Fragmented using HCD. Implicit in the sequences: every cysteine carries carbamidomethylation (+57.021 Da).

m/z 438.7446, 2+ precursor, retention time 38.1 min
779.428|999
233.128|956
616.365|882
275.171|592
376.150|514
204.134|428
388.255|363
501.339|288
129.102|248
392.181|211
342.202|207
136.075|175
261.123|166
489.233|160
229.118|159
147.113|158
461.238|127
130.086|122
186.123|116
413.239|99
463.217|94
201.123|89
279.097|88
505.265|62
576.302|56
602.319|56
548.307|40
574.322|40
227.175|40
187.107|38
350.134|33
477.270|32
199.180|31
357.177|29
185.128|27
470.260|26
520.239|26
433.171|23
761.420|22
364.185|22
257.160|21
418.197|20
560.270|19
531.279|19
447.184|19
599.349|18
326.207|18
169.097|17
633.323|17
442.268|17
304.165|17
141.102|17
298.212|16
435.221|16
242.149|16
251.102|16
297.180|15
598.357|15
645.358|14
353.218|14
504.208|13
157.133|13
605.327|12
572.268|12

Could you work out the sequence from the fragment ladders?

Taking the precursor at m/z 438.7446 with its charge of 2+, we get a neutral mass of 875.475 Da.

y series read C-terminus first; origin at water plus a proton (19.018):
y1 147.113: +128.095 = K
y2 204.134: +57.021 = G
y3 275.171: +71.037 = A
y4 388.255: +113.084 = L/I
y5 501.339: +113.084 = L/I
y6 616.365: +115.026 = possibly D
y7 779.428: +163.063 = Y
MH+ minus the last y ion: 97.05 = P

The b-ion series, read from the N-terminus, with a start of 1.007 (one proton):
b2 261.123: +260.116 = a mass that would fit L/I + M(+15.99), or P + Y
b3 376.150: +115.027 = possibly D
b4 489.233: +113.083 = L/I
b5 602.319: +113.086 = L/I
Delta (MH+ - H2O - last b): 256.15 = a mass that would fit K + Q

The steps fix PY{115.027}LLAGK, where a mass stands for residues that they leave open. L stands for leucine or isoleucine, which have the same mass.

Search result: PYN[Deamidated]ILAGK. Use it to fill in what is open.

N[Deamidated] weighs 115.027, for the gap of 115.027.
The peptide's calculated mass is 875.475 Da.

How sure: 99%
Explained peaks:
- y(1)-H2O, 129.102
- y(1)-NH3, 130.086
- immonium Y, 136.075
- y(1), 147.113
- internal LA-CO, 157.133
- internal LA, 185.128
- y(2)-H2O, 186.123
- y(2)-NH3, 187.107
- internal IL-CO, 199.180
- internal N[Deamidated]I-CO, 201.123
- y(2), 204.134
- internal IL, 227.175
- internal N[Deamidated]I, 229.118
- a(2), 233.128
- internal LAG, 242.149
- internal YN[Deamidated]-CO, 251.102
- y(3)-H2O, 257.160
- b(2), 261.123
- y(3), 275.171
- internal YN[Deamidated], 279.097
- internal ILA, 298.212
- internal N[Deamidated]IL, 342.202
- b(3), 376.150
- y(4), 388.255
- internal YN[Deamidated]I, 392.181
- internal N[Deamidated]ILA, 413.239
- a(4), 461.238
- b(4), 489.233
- y(5), 501.339
- internal YN[Deamidated]IL, 505.265
- a(5), 574.322
- b(5), 602.319
- y(6), 616.365
- y(7), 779.428